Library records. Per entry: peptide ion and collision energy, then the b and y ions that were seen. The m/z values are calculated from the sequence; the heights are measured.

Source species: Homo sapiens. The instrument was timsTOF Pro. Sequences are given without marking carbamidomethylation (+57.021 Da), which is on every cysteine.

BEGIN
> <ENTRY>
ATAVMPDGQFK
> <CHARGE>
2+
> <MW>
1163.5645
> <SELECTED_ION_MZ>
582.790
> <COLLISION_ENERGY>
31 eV
m/z, intensité, attribution
244.129, 5, b3
294.181, 6, y2
343.198, 7, b4
422.240, 3, y3
474.238, 8, b5
479.261, 13, y4
571.291, 6, b6
594.288, 6, y5
686.318, 3, b7
691.341, 100, y6
822.381, 61, y7
871.398, 4, b9
921.450, 26, y8
992.487, 13, y9
1093.535, 3, y10
END

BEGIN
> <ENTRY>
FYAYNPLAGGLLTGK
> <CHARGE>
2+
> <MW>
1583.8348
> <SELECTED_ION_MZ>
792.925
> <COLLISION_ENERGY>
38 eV
m/z, intensité, attribution
305.182, 9, y3
311.139, 72, b2
382.176, 48, b3
418.266, 14, y4
531.350, 9, y5
545.239, 20, b4
588.372, 7, y6
645.393, 48, y7
659.282, 18, b5
716.430, 71, y8
756.335, 4, b6
829.514, 13, y9
869.419, 7, b7
926.567, 100, y10
940.456, 9, b8
997.478, 9, b9
1040.610, 49, y11
1167.583, 3, b11
1203.673, 17, y12
1274.710, 21, y13
1280.667, 11, b12
1381.715, 7, b13
1437.774, 7, y14
1438.737, 12, b14
END

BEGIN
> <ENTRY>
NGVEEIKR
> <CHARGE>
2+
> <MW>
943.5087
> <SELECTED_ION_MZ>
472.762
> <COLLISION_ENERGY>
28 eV
m/z, intensité, attribution
303.214, 100, y2
416.298, 98, y3
545.341, 60, y4
674.383, 89, y5
770.404, 56, b7
773.452, 73, y6
830.473, 59, y7
END

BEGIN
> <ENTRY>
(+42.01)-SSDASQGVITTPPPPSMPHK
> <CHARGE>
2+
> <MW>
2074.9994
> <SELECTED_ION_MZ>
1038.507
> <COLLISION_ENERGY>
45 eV
m/z, intensité, attribution
381.224, 69, y3
403.146, 100, b4
490.178, 53, b5
512.265, 42, y4
675.258, 55, b7
774.326, 21, b8
793.403, 38, y7
887.411, 8, b9
987.508, 34, y9
988.458, 34, b10
1088.556, 21, y10
1189.603, 62, y11
1302.688, 32, y12
END

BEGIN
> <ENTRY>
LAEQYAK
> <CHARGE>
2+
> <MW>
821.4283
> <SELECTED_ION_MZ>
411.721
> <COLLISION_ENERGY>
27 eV
m/z, intensité, attribution
218.150, 22, y2
381.213, 39, y3
509.272, 30, y4
605.293, 30, b5
638.314, 56, y5
709.352, 100, y6
END